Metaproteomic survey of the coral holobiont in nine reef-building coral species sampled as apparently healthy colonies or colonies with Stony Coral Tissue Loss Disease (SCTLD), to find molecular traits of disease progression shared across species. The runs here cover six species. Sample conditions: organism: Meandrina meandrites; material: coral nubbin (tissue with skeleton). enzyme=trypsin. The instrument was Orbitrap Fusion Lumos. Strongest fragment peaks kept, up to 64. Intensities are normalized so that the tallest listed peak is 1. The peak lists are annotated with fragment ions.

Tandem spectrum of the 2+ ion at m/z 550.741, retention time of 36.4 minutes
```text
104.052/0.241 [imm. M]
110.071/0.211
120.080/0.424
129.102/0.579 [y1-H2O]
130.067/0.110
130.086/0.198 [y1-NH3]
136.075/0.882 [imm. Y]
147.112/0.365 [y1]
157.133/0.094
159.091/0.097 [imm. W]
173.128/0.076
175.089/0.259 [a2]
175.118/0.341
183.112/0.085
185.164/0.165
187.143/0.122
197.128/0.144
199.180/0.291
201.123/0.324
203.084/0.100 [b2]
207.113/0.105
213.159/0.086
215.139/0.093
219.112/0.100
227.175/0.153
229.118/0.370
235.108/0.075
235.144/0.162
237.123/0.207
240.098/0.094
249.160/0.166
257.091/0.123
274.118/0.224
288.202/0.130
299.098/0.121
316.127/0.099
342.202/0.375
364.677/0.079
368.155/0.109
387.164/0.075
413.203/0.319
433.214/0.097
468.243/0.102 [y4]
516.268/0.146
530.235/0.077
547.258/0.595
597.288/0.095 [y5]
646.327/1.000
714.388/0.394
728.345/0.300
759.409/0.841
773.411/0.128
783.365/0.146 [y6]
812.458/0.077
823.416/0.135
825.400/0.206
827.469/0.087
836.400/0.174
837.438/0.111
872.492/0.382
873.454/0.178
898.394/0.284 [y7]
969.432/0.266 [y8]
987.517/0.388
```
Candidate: MADWESAYK (almost certain, 99%)
Modifications: none
Share of listed intensity explained: 25%
Backbone bonds with an ion: 6 of 8
Residues the ladder does not order: S6-Y8